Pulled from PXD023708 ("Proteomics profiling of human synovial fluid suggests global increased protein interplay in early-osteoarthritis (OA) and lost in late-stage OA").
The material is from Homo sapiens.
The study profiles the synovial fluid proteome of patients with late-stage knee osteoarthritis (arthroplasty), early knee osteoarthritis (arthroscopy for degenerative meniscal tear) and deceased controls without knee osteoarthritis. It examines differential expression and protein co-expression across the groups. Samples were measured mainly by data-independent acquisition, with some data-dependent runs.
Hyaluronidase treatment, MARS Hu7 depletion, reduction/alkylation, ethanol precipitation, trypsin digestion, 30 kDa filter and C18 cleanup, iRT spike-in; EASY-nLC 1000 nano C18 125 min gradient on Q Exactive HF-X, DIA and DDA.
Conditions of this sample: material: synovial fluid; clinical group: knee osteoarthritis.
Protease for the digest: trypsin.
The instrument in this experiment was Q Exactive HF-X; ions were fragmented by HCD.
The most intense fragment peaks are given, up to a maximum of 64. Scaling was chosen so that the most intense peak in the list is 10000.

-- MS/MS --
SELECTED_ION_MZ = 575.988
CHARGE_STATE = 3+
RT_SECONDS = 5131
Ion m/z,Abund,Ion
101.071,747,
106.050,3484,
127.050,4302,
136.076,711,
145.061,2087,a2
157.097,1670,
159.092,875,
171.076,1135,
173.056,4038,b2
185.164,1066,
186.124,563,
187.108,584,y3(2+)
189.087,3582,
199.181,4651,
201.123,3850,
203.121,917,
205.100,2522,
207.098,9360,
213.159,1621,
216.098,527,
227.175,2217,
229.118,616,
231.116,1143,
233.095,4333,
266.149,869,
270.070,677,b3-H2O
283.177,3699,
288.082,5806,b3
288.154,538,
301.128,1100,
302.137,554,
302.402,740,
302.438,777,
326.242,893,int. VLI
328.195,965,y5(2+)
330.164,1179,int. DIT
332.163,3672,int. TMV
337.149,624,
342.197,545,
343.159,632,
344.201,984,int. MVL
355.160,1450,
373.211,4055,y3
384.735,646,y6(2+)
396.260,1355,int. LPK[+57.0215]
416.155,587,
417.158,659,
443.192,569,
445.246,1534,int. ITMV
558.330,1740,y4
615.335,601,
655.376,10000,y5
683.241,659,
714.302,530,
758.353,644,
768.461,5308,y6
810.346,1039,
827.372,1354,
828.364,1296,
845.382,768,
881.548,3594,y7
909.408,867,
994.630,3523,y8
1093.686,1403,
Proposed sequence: GDDITMVLILPK[+57.0215]PEK, probability 0.80; GDDITMVLILPKPEK[+57.0215], probability 0.10
Localization is not certain.
Protein: Antithrombin-III (SERPINC1, P01008) | Organism: Homo sapiens